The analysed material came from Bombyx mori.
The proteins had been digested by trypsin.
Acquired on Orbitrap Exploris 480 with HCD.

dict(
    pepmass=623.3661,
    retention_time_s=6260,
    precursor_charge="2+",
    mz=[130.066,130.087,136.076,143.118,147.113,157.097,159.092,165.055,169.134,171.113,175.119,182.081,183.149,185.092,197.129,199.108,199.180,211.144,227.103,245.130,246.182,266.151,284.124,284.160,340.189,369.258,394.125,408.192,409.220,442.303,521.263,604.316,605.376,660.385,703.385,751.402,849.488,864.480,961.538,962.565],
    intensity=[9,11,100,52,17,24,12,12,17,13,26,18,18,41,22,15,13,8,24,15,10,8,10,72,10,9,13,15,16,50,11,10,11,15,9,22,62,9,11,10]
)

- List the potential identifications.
  SPVIPFYPVVK
Estimated confidence: 99%

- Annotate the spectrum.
  130.09 y1-NH3; 136.08 Y immonium; 147.11 y1; 157.10 a2; 169.13 int(PV-CO); 183.15 int(IP-CO); 185.09 b2; 197.13 int(PV); 211.14 int(IP); 245.13 int(PF); 246.18 y2; 266.15 b3-H2O; 284.16 b3; 408.19 int(PFY); 442.30 y4; 604.32 int(PFYPV); 703.39 int(PFYPVV); 849.49 y7; 962.57 y8

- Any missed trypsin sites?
  No missed sites.